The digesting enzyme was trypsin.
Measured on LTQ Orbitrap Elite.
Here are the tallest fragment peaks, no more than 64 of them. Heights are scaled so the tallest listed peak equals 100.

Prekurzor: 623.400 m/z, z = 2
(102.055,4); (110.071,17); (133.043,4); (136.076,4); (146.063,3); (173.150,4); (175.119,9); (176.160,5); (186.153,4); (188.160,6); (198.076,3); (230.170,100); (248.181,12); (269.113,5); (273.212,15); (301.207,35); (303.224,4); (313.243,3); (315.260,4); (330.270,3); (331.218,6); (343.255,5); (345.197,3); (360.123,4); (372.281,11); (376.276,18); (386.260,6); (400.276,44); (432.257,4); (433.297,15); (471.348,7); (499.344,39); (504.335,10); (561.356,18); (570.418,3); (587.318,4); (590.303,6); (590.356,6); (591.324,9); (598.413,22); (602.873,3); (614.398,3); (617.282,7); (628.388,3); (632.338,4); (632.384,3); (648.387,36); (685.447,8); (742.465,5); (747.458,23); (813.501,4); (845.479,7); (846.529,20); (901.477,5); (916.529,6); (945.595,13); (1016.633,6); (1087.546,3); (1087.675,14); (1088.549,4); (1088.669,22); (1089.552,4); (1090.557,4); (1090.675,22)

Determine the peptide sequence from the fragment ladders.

The neutral mass is 1244.785 Da for the 2+ precursor at m/z 623.400.

Series: y; read from: C-terminus; start: water plus a proton (19.018):
y1 376.276: +357.258 = K(+229.16)
y2 433.297: +57.021 = G
y3 504.335: +71.038 = A
y4 561.356: +57.021 = G
y5 648.387: +87.031 = S
y6 747.458: +99.071 = V
y7 846.529: +99.071 = V
y8 945.595: +99.066 = V
Final y -> MH+: 300.20 = A with the terminal +229.16

b ions read from the N-terminal end; the starting point is a proton (1.007):
b1 301.207: +300.200 = A with the terminal +229.16
b2 400.276: +99.069 = V
b3 499.344: +99.068 = V
b4 598.413: +99.069 = V
b5 685.447: +87.034 = S
b6 742.465: +57.018 = G
b7 813.501: +71.036 = A
Beyond the last b ion, up to the whole peptide (MH+, less water): 414.28 = a mass that would fit G + K(+229.16)

We match the spectrum to (tmt)-AVVVSGAGK(tmt), calculated mass 1244.786 Da.

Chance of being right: 99%
Peak assignments: 230.170 -> tag ion, 273.212 -> a1, 301.207 -> b1, 372.281 -> a2, 376.276 -> y1, 400.276 -> b2, 433.297 -> y2, 471.348 -> a3, 499.344 -> b3, 504.335 -> y3, 561.356 -> y4, 570.418 -> a4, 598.413 -> b4, 614.398 -> p-H2O++, 648.387 -> y5, 685.447 -> b5, 742.465 -> b6, 747.458 -> y6, 813.501 -> b7, 846.529 -> y7, 945.595 -> y8